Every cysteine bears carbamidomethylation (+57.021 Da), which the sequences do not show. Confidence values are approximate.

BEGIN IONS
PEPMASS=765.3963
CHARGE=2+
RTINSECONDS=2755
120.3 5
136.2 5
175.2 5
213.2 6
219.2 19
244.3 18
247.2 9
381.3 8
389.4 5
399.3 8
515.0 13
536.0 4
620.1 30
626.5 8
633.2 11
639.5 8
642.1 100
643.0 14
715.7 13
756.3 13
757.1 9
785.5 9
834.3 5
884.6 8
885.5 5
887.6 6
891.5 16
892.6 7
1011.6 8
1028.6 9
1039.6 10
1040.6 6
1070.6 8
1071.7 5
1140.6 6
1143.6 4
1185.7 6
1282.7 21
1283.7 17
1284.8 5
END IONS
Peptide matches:
1. YGAPLHGGFGVGLER (confidence 90%)
Calculated monoisotopic mass: 1528.7787 Da; Explained intensity: 27%; Cleavages seen: 5 of 14; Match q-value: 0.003; Neutral mass: 1528.778 Da; Residues the ladder does not order: Y1-A3, P4-L5, G8-E14
Annotation: 120.3 -> F immonium | 175.2 -> y1 | 399.3 -> y3-H2O | 515.0 -> y10^2 | 620.1 -> y12^2 | 639.5 -> b6 | 756.3 -> p-H2O^2 | 834.3 -> y8 | 891.5 -> y9 | 892.6 -> y9 iso1 | 1011.6 -> y10-NH3 | 1028.6 -> y10

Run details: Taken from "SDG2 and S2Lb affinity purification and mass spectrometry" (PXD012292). Origin (species): Arabidopsis thaliana. Recorded for this sample: material: seedlings; time: 10 days old. The proteins underwent trypsin digestion. Instrument of acquisition: Orbitrap Fusion. The fragment scans are low resolution (about ±0.5 m/z).